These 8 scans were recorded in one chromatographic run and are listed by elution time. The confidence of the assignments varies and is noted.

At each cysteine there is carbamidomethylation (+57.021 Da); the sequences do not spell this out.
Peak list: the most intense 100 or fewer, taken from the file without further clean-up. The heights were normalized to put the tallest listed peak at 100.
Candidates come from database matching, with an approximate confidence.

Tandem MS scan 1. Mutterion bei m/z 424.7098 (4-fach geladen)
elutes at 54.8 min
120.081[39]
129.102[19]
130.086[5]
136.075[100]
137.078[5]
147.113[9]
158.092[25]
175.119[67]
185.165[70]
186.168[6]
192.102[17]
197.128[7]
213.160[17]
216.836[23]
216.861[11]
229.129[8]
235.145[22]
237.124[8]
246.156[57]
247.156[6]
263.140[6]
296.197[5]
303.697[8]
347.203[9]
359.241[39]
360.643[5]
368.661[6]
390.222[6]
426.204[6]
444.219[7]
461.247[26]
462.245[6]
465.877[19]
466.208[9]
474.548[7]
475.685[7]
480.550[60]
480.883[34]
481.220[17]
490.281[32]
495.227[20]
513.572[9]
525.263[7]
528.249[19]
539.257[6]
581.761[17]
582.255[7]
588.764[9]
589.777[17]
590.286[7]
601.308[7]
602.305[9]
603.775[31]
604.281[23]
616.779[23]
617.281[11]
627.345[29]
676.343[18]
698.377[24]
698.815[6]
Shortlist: no reliable match

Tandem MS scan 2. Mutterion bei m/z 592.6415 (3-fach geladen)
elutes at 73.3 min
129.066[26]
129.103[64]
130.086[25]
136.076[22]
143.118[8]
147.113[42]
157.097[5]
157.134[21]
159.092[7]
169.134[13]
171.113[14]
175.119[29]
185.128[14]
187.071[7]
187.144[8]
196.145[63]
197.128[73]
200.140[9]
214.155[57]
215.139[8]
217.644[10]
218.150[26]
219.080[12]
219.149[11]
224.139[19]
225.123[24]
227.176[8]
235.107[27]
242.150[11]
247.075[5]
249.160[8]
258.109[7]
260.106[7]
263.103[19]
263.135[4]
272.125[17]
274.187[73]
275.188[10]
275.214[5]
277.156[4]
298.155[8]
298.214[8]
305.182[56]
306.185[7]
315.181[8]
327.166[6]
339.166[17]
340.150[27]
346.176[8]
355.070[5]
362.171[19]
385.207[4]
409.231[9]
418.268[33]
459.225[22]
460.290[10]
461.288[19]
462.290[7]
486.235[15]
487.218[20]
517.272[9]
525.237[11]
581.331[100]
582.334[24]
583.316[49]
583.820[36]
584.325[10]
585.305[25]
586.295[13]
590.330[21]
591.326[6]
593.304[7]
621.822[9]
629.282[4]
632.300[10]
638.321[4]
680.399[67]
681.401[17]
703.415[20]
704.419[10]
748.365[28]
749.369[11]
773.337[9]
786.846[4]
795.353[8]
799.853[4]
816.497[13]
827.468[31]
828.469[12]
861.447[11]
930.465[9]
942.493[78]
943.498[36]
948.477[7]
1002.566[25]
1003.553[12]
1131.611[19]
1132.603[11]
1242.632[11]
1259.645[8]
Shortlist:
- LGVDMQEGEIIEWKK selected as M+1 | 99%
Stretches of unproven order: L1-G2, V3-D4, M5-Q6, G8-E9, W13-K14
Annotated peaks:
y1-H2O+	129.10
y1-NH3+	130.09
a2+	143.12
y1+	147.11
imm W	159.09
b2+	171.11
b4+	385.21
y3+	461.29
y3+ isotope	462.29
prec-H2O+++	586.30
y4+	590.33
y10-NH3++	621.82
y5+	703.42
y5+ isotope	704.42
y6+	816.50
y8+	1002.57
y9+	1131.61
y10-NH3+	1242.63

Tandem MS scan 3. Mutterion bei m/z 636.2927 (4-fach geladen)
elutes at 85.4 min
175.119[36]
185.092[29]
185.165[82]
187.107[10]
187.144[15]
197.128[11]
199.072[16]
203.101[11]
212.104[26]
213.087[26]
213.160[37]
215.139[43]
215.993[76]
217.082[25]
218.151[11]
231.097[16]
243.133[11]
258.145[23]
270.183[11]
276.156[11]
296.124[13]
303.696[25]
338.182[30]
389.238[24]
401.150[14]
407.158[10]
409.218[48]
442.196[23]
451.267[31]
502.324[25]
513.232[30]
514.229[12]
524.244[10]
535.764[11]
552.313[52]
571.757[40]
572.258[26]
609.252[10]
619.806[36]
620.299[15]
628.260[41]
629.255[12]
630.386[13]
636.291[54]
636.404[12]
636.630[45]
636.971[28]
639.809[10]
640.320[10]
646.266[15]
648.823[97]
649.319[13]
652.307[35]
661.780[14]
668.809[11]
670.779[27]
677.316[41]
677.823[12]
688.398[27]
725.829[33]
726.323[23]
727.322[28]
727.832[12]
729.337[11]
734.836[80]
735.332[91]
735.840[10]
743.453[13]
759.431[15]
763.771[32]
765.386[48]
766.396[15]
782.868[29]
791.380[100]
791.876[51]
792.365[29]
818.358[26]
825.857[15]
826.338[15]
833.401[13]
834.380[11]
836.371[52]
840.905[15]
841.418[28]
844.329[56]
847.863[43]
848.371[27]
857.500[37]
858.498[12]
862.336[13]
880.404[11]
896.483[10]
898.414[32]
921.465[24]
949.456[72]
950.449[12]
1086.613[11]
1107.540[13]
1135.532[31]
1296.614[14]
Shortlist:
- QTTEADTDVIDDSNAANLQILEK + a calcium ion in place of two protons (+37.947 Da) (site open) | 90%
Protein: Glucosyltransferase-I (gtfB, P08987) | Organism: Streptococcus mutans
Annotated peaks:
b2-H2O+	212.10
b2-NH3+	213.09
y2-H2O+	258.15
y2+	276.16
y3+	389.24
b4-H2O+	442.20
y4+	502.32
b5-H2O+	513.23
b6-H2O+	628.26
y5+	630.39
prec++++	636.29
b6+	646.27
y12-NH3++	668.81
y12++	677.32
y12++ isotope	677.82
y13-H2O++	725.83
y13++	734.84
y13++ isotope	735.33
y13++ 2nd isotope	735.84
y6+	743.45
y14-NH3++	782.87
y14++	791.38
y14++ isotope	791.88
y15++	840.91
b8-H2O+	844.33
y7+	857.50
y7+ isotope	858.50
b8+	862.34
y16++	898.41

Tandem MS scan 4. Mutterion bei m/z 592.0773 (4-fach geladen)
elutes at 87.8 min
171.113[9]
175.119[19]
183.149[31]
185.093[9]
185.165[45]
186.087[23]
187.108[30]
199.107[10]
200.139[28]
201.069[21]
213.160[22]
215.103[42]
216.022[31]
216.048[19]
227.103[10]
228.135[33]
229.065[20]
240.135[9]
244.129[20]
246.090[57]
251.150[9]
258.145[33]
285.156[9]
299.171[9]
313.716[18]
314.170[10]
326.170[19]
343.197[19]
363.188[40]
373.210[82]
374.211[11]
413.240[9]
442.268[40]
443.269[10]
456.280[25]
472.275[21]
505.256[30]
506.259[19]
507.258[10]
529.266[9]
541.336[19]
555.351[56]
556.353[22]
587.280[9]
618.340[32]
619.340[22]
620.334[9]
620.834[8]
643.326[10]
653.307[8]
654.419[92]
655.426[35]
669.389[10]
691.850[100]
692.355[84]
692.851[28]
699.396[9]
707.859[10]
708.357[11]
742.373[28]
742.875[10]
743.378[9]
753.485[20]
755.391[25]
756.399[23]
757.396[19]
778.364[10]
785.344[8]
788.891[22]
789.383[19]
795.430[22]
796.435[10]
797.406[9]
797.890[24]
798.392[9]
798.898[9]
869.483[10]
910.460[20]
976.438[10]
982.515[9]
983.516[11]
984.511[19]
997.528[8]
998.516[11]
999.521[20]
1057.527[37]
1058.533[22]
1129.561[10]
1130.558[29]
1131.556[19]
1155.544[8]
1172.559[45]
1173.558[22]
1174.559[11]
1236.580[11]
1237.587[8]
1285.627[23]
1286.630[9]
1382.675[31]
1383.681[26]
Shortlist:
- VLKDVVVQTPLDFDRYLSEK selected as M+1 | 99%
Protein: L-threonine dehydratase (ilvA, A0AAX1K1M0) | Organism: Streptococcus mutans | Stretches of unproven order: V1-L2, K3-D4, R15-L17, S18-K20
Annotated peaks:
a2+	185.17
b2+	213.16
y2-H2O+	258.15
int(DVV)	314.17
int(PLD)	326.17
int(KDV)	343.20
y3+	363.19
int(DVVV)	413.24
int(KDVV)	442.27
int(KDVV) isotope	443.27
b4+	456.28
y8++	529.27
b5+	555.35
b5+ isotope	556.35
y10++	643.33
b6+	654.42
b6+ isotope	655.43
y11++	691.85
y11++ isotope	692.36
y11++ 2nd isotope	692.85
y12++	742.37
y12++ isotope	742.88
y12++ 2nd isotope	743.38
b7+	753.49
y6+	795.43
y6+ isotope	796.44
y13-H2O++	797.41
y13-NH3++	797.89
y13-NH3++ isotope	798.39
y13-NH3++ 2nd isotope	798.90
y7+	910.46
y8+	1057.53
y8+ isotope	1058.53
y9-NH3+	1155.54
y9+	1172.56
y9+ isotope	1173.56
y9+ 2nd isotope	1174.56
y10+	1285.63
y10+ isotope	1286.63
y11+	1382.68
y11+ isotope	1383.68

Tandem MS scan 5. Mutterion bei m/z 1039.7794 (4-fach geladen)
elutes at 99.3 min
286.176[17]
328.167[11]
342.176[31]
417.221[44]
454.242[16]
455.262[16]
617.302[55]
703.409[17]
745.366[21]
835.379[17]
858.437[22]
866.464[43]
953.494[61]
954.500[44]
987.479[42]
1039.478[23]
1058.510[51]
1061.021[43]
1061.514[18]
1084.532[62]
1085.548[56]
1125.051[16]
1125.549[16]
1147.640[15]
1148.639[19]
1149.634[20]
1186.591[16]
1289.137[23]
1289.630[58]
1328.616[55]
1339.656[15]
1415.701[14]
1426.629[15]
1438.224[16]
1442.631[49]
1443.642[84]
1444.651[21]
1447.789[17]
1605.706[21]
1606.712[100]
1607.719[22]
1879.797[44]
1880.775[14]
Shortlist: unassigned

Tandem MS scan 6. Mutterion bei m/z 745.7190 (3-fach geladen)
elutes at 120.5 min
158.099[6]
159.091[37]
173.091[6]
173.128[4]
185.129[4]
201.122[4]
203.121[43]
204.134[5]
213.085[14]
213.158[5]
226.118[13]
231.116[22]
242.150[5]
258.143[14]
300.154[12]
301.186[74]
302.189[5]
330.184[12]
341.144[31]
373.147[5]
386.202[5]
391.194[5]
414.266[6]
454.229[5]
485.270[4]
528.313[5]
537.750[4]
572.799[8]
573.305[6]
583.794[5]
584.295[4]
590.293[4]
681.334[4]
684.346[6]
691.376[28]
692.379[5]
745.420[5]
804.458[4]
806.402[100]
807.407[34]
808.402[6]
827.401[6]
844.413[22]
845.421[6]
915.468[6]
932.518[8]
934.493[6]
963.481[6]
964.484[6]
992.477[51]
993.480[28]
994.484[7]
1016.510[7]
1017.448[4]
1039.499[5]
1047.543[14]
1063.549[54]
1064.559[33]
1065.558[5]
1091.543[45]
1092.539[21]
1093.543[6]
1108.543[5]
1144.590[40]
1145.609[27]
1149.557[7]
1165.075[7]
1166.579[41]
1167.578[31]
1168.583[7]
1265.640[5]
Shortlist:
- SGIQVIADWVPDQIYNLPGK plus a sodium ion in place of a proton (+21.982 Da), site not determined | 90%
Protein: Glucosyltransferase-S (gtfD, P49331) | Organism: Streptococcus mutans
Annotated peaks:
imm W	159.09
int(IA)	185.13
y2+	204.13
int(PD)	213.09
int(VI)	213.16
int(IQ)	242.15
b3+	258.14
y3+	301.19
y3+ isotope	302.19
int(PDQ)	341.14
b4+	386.20
int(IYN)	391.19
y4+	414.27
int(PDQI)	454.23
b5+	485.27
y5+	528.31
y10++	572.80
y10++ isotope	573.31
y6+	691.38
y6+ isotope	692.38
y7+	804.46
b8+	806.40
b8+ isotope	807.41
y8+	932.52
a9+	964.48
b9+	992.48
b9+ isotope	993.48
b9+ 2nd isotope	994.48
y9+	1047.54
a10+	1063.55
a10+ isotope	1064.56
a10+ 2nd isotope	1065.56
b10+	1091.54
b10+ isotope	1092.54
b10+ 2nd isotope	1093.54
y10+	1144.59

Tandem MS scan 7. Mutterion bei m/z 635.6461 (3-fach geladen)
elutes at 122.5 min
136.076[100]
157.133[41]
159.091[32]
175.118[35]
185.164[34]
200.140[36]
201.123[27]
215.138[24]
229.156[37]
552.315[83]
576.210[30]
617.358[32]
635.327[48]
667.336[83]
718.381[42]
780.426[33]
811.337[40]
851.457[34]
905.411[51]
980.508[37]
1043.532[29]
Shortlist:
- QPM(+15.99)GYAFIEALDTYIR selected as M+1 | 90%
Protein: Urocanate reductase (urdA, Q8DW88) | Organism: Streptococcus mutans | Stretches of unproven order: Q1-F7, T13-I15
Annotated peaks:
imm Y	136.08
y1+	175.12
y4+	552.32
b5-NH3+	576.21
y5+	667.34
y6+	780.43
b7+	811.34
y7+	851.46
y8+	980.51

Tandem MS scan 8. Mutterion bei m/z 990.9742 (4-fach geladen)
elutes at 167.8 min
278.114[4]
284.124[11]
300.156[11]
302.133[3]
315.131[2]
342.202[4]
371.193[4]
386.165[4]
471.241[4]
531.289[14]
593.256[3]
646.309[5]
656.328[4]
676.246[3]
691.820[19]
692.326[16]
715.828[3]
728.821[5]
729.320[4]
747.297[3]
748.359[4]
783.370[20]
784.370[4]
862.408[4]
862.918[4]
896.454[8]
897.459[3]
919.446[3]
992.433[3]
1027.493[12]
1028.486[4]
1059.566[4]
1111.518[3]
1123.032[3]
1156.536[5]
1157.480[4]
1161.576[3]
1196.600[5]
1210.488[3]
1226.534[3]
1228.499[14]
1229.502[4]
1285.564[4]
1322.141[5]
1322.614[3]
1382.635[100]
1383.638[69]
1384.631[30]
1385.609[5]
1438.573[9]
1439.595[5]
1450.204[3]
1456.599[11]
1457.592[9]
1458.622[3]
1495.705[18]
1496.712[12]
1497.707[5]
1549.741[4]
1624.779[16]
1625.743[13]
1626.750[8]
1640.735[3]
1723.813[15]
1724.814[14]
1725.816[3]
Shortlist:
- ETAYNDAVEAAAIDLAVANAEIVELPEEMIHDEVQR and a sodium ion in place of a proton (+21.982 Da), position not fixed by the fragments | 40%
Annotated peaks:
int(YN)	278.11
b3-H2O+	284.12
int(AVE)	300.16
b3+	302.13
int(IDL)	342.20
int(AVEA)	371.19
int(ANAE)	386.17
int(EIVE)	471.24
y4+	531.29
y5+	646.31
y11++	691.82
y11++ isotope	692.33
y12++	748.36
y6+	783.37
y6+ isotope	784.37
y14++	862.41
y7+	896.45
y7+ isotope	897.46
y8+	1027.49
y19++	1111.52
y9+	1156.54
b11+	1157.48
y21++	1196.60
b12-H2O+	1210.49
b12+	1228.50
b12+ isotope	1229.50
y10+	1285.56
y11+	1382.64
y11+ isotope	1383.64
y11+ 2nd isotope	1384.63
b14-H2O+	1438.57
b14-NH3+	1439.60
b14+	1456.60
b14+ isotope	1457.59
y12+	1495.71
y12+ isotope	1496.71
y12+ 2nd isotope	1497.71
y13+	1624.78
b16+	1640.74
y14+	1723.81
y14+ isotope	1724.81
y14+ 2nd isotope	1725.82

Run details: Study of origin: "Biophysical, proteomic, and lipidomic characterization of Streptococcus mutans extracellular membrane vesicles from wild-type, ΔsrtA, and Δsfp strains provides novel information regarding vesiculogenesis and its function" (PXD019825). Source organism: Streptococcus mutans serotype C. Sample conditions: material: cytoplasmic membrane; medium: Terleckyj defined medium; genotype: srtA deletion. Digestion was done with trypsin. The peptides were measured on Q Exactive HF.